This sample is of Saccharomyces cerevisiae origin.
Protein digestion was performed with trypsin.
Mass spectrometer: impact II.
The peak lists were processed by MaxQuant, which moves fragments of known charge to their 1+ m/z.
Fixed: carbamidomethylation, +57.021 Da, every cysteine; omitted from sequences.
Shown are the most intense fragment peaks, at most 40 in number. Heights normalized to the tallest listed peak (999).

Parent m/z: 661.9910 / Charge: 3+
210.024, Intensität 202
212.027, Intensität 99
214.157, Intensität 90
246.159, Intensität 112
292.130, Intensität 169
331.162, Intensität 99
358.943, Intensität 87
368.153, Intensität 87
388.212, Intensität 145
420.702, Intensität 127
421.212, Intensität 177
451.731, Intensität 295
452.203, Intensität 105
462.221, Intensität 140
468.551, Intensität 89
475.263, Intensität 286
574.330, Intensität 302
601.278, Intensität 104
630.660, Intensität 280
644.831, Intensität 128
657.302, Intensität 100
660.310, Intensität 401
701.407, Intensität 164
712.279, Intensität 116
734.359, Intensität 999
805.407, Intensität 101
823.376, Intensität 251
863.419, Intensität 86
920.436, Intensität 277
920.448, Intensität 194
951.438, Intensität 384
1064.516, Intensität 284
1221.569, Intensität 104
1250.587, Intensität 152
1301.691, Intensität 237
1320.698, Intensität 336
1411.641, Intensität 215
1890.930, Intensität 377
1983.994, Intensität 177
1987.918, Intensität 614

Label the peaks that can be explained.
246.159: y(2) +AR, 475.263: y(5) +ASA, 574.330: y(6) +V, 734.359: y(7) +C, 920.436: y(8) +W, 660.310: b(5), 823.376: b(6) +Y, 951.438: b(7) +Q, 1064.516: b(8) +L, 1250.587: b(9) +W, 452.203: y(8)-NH3++, 292.130: YQ internal

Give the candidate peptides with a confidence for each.
M(+15.99)RNELYQLWCVASAAR
Reliability: almost certain, 99%

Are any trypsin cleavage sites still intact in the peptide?
The peptide has 1, after R2.

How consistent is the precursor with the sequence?
Calc. m/z 661.9891, error +2.9 ppm.